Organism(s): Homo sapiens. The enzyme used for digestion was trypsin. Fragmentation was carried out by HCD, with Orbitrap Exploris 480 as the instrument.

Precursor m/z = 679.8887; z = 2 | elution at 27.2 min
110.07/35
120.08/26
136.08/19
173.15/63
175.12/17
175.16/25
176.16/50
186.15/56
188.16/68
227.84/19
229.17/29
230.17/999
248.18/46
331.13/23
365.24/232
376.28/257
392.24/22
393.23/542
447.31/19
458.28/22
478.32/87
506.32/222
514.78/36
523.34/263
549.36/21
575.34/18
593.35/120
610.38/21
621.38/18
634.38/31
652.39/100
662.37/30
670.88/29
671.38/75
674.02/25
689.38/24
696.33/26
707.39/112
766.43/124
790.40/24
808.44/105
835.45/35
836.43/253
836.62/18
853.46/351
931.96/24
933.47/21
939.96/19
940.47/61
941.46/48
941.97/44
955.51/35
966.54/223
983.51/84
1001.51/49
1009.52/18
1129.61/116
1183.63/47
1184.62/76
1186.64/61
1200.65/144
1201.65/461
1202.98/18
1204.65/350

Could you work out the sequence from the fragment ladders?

The 2+ precursor at m/z 679.8887 corresponds to a neutral mass of 1357.763 Da.

Starting from water plus a proton (19.018), the y series reads from the C-terminus:
y1 376.28: +357.26 = K(+229.16)
y2 523.34: +147.06 = F
y3 652.39: +129.05 = E
y4 766.43: +114.04 = N
y5 853.46: +87.03 = S
y6 966.54: +113.08 = L/I
Delta mass, final y ion to intact peptide (MH+): 392.23 = Y with the terminal +229.16

b fragments, read from the N-terminus, starting with one proton (1.007):
b1 393.23: +392.22 = Y with the terminal +229.16
b2 506.32: +113.09 = L/I
b3 593.35: +87.03 = S
b4 707.39: +114.04 = N
b5 836.43: +129.04 = E
b6 983.51: +147.08 = F
What is left from the last b ion to MH+ less water: 357.25 = K(+229.16)

The spectrum matches (tmt)-YISNEFK(tmt), whose calculated mass is 1357.765 Da. The mass differences alone cannot distinguish L from I.

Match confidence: very strong, 99%
Annotated peaks: 120.08 = immonium F, 136.08 = immonium Y, 230.17 = cleaved tag, 331.13 = int. SNE, 365.24 = a(1), 376.28 = y(1), 393.23 = b(1), 478.32 = a(2), 506.32 = b(2), 523.34 = y(2), 575.34 = b(3)-18, 593.35 = b(3), 634.38 = y(3)-18, 652.39 = y(3), 670.88 = p-18(2+), 689.38 = b(4)-18, 707.39 = b(4), 766.43 = y(4), 808.44 = a(5), 835.45 = y(5)-18, 836.43 = b(5), 853.46 = y(5), 955.51 = a(6), 966.54 = y(6), 983.51 = b(6)